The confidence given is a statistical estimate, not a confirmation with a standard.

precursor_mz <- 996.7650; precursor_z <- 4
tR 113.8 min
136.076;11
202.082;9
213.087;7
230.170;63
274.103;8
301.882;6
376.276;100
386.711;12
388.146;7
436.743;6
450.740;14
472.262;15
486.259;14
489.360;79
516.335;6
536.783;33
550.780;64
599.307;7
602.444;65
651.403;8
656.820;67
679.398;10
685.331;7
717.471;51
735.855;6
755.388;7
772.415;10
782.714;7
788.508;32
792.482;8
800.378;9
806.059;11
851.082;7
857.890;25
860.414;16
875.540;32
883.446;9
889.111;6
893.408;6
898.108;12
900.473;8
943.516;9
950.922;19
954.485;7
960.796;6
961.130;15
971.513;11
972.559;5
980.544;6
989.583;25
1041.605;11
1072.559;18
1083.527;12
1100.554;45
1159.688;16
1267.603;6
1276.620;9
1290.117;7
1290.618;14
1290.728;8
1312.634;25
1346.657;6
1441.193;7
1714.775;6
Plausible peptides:
#1 [TMT6plex]-QREEQAEPDGTEVADK[TMT6plex]AGYLMGLNSAEM[Oxidation]LK[TMT6plex]: toss-up, 45%
#2 [TMT6plex]-QREEQAEPDGTEVADK[TMT6plex]AGYLM[Oxidation]GLNSAEMLK[TMT6plex]: toss-up, 40%
Source protein: Myosin, heavy polypeptide 13, skeletal muscle (Myh13, B1AR69)
Protein positions: 370-399
Protein's organism: Mus musculus
Observed mass: 3983.031 Da
Annotation (top candidate): 136.08 immonium Y, 202.08 int NS, 213.09 int PD, 230.17 tag ion, 274.10 int DGT, 376.28 y1, 386.71 b4++, 450.74 b5++, 486.26 b6++, 489.36 y2, 550.78 b7++, 599.31 b8++, 656.82 b9++, 685.33 b10++, 735.86 b11++, 755.39 b4-NH3, 772.42 b4, 800.38 b12++, 883.45 b5-NH3, 900.47 b5, 943.52 a6, 954.49 b6-NH3, 971.51 b6, 1072.56 a7, 1083.53 b7-NH3, 1100.55 b7, 1312.63 b9

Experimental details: Organism: Mus musculus. The digesting enzyme was trypsin. Instrument: Q Exactive HF; fragmentation: HCD.